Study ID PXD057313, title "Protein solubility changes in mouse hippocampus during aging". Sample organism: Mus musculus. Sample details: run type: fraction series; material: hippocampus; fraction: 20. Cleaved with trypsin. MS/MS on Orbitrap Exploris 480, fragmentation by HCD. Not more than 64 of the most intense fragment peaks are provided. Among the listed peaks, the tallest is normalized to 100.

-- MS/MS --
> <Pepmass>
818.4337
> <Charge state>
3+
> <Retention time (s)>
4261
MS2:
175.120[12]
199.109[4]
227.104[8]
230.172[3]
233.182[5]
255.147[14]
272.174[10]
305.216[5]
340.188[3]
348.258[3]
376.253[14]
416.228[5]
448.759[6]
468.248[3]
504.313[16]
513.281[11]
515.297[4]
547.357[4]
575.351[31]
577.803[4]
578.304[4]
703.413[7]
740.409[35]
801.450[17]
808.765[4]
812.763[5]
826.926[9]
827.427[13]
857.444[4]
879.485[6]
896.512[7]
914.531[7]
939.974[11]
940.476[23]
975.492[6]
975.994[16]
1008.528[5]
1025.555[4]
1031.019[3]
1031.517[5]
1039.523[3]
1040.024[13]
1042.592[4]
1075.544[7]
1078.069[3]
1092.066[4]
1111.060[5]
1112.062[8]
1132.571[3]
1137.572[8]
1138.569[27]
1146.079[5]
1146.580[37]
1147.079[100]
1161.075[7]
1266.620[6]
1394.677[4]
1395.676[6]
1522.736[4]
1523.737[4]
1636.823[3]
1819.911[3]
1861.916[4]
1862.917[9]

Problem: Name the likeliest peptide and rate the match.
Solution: [TMTpro]-AQAPELQQEEERPGAVGSPR 0.99

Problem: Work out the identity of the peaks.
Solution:
175.120 → y1
199.109 → int PE-CO
227.104 → int PE
255.147 → y2-NH3
272.174 → y2
305.216 → intact tag
340.188 → int PEL
348.258 → a1
376.253 → b1
416.228 → y4
448.759 → y9++
468.248 → int PELQ
504.313 → b2
513.281 → y10++
515.297 → y5
547.357 → a3
575.351 → b3
577.803 → y11++
578.304 → y11++ isotope
740.409 → y8
801.450 → b5
812.763 → precursor-NH3+++
826.926 → y15++
827.427 → y15++ isotope
857.444 → b12++
879.485 → y9-NH3
896.512 → y9
914.531 → b6
939.974 → y17++
940.476 → y17++ isotope
975.492 → y18++
1008.528 → y10-NH3
1025.555 → y10
1031.019 → y19-NH3++
1031.517 → y19-NH3++ isotope
1039.523 → y19++
1042.592 → b7
1137.572 → y11-NH3
1266.620 → y12-NH3
1394.677 → y13-NH3
1395.676 → y13-NH3 isotope
1522.736 → y14-NH3
1523.737 → y14-NH3 isotope
1861.916 → y17-NH3

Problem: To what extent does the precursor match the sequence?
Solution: Against the calculated m/z of 818.4283, the error is +6.6 ppm.

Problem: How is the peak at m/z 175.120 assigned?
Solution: Peak m/z 175.120 -> y1: the last residue (R), charge 1+.